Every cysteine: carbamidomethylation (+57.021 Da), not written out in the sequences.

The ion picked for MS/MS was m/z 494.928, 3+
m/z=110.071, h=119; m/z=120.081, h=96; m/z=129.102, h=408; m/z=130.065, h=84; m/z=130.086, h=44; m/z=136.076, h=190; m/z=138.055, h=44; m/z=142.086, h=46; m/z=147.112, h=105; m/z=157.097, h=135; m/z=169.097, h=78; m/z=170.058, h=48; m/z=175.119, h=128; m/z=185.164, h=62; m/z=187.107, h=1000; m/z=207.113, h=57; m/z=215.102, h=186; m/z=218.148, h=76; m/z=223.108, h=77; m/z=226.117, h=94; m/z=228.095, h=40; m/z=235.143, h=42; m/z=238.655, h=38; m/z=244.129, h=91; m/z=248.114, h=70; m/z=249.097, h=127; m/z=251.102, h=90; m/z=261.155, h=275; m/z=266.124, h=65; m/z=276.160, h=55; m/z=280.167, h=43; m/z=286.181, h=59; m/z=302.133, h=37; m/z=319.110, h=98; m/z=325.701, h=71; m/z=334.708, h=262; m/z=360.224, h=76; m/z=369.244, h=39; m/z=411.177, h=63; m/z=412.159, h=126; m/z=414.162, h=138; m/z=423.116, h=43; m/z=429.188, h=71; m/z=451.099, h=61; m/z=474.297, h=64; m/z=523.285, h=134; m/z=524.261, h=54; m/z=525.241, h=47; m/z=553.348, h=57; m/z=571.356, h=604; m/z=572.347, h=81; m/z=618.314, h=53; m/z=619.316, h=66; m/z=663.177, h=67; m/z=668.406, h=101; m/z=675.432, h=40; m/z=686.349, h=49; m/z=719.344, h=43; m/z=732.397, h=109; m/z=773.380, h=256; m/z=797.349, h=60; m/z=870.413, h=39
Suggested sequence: QHYLADSPPTVVR
Confidence in the match: confident
Elemental formula: C66H103N19O20
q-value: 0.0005
Source protein: Dipeptidyl peptidase 3 (ASPBRDRAFT_44409, A0A1L9UIK4)
Residues: 7-19
Order taken from the database: Q1-H2, L4-S7, T10-V12
Fragment annotation: 175.119 = y1 | 474.297 = y4 | 571.356 = y5 | 286.181 = y5(2+) | 668.406 = y6 | 334.708 = y6(2+) | 266.124 = b2 | 429.188 = b3 | 553.348 = y5-H2O | 325.701 = y6-H2O(2+) | 248.114 = b2-H2O | 249.097 = b2-NH3 | 411.177 = b3-H2O | 412.159 = b3-NH3 | 524.261 = b4-H2O | 525.241 = b4-NH3 | 797.349 = b7-H2O | 110.071 = Imm-H | 136.076 = Imm-Y

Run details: Sample source (organism): Aspergillus brasiliensis CBS 101740. Protease used: trypsin. These spectra were measured on Q Exactive HF.